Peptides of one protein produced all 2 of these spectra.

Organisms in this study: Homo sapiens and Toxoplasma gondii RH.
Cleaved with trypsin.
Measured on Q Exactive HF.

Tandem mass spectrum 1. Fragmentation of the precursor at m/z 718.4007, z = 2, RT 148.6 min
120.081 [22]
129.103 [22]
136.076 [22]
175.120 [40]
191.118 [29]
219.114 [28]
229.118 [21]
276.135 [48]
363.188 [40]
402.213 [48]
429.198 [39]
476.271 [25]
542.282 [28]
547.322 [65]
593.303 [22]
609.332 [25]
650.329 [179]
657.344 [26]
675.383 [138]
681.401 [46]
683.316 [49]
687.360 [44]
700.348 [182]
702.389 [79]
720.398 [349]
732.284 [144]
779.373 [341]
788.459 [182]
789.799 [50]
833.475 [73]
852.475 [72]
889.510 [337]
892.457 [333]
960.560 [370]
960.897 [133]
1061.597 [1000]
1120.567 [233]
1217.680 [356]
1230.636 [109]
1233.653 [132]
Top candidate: AFGVTATLQGITTR
Certainty: 99%
Peak identities: 1061.597 -> y10, 960.560 -> y9, 1217.680 -> y12, 889.510 -> y8, 788.459 -> y7, 675.383 -> y6, 547.322 -> y5, 276.135 -> b3, 175.120 -> y1, 191.118 -> a2, 219.114 -> b2, 120.081 -> Imm-F
Probable second peptide in the scan: AELDLIEGSMTVR/2 at m/z 717.37, with 429.198 -> b4, 542.282 -> b5, 650.329 -> y6, 779.373 -> y7, 892.457 -> y8, 1120.567 -> y10, 1233.653 -> y11

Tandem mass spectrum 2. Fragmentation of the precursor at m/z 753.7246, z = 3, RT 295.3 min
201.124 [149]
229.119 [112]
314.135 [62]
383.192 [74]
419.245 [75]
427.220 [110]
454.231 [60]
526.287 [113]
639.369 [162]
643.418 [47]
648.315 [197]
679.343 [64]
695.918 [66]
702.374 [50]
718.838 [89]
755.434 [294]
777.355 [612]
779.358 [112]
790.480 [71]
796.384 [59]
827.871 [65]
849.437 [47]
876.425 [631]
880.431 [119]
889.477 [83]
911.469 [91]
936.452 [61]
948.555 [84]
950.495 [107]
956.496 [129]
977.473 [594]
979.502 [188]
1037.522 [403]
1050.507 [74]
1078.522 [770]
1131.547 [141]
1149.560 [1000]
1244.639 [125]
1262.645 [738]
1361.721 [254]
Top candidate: DLATAPTDLVLATTVENDMLR
Certainty: 99%
Peak identities: 1149.560 -> y10, 1078.522 -> y9, 1262.645 -> y11, 876.425 -> y7, 777.355 -> y6, 977.473 -> y8, 1361.721 -> y12, 648.315 -> y5, 639.369 -> PTDLVL internal, 201.124 -> a2, 1131.547 -> y10-H2O, 1244.639 -> y11-H2O, 526.287 -> PTDLV internal, 229.119 -> b2, 427.220 -> PTDL internal, 419.245 -> y3, 383.192 -> b4-H2O, 314.135 -> PTD internal, 454.231 -> b5-H2O

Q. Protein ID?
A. ER membrane protein complex subunit 1 (BN1205_043540, B9QF45, Toxoplasma gondii).

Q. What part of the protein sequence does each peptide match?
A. DLATAPTDLVLATTVENDMLR (426-446), AFGVTATLQGITTR (1146-1159).

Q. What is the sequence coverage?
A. Residue count: 35 covered of 1306 total (3%).